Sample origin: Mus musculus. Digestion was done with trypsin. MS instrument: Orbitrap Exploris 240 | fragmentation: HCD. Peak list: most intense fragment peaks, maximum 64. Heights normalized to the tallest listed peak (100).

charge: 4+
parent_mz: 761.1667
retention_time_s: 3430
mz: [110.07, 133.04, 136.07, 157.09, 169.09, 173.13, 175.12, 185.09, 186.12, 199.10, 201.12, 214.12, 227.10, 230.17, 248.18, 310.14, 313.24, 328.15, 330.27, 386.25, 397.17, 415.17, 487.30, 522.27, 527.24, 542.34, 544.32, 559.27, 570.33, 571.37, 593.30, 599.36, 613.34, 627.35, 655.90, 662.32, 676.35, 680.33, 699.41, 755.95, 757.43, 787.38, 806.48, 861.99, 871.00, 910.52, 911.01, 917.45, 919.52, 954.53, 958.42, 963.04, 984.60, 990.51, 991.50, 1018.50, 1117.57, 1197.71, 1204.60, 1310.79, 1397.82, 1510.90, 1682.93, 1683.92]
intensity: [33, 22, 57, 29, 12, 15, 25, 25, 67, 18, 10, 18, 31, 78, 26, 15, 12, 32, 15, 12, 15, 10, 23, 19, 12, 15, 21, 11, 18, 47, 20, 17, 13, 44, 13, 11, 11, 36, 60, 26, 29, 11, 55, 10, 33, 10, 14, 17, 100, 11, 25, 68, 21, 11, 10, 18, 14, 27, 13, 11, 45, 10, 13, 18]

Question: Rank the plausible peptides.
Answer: NVK[+229.1629]EGC[+57.0215]TVSPETISLNVK[+229.1629]GPGLQR
Reliability: 99%
Lower-ranked matches: -

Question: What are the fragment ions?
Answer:
175.12	y1
570.33	y5
627.35	y6
984.60	y7
542.34	y8^2+
1197.71	y9
599.36	y9^2+
1310.79	y10
655.90	y10^2+
1397.82	y11
699.41	y11^2+
1510.90	y12
755.95	y12^2+
806.48	y13^2+
871.00	y14^2+
919.52	y15^2+
963.04	y16^2+
214.12	b2
571.37	b3
757.43	b5
917.45	b6
1018.50	b7
1117.57	b8
1204.60	b9
861.99	y14-H2O^2+
910.52	y15-H2O^2+
911.01	y15-NH3^2+
954.53	y16-NH3^2+
186.12	a2
990.51	a7
157.09	int SP-CO
173.13	int TV-CO
185.09	int SP
199.10	int PE-CO
201.12	int TV
227.10	int PE
310.14	int PET-H2O
328.15	int PET
415.17	int SPET
487.30	int K[+229.1629]E
544.32	int K[+229.1629]EG
133.04	immonium C(cam)
230.17	tag ion

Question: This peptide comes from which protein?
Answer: Dynamin-like GTPase OPA1, mitochondrial (Opa1, P58281), residues 370 to 393; number of other genes with the same peptide: 1.

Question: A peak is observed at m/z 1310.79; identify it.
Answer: The ion at m/z 1310.79 is y10, corresponding to the last 10 residues (LNVKGPGLQR), charge 1+.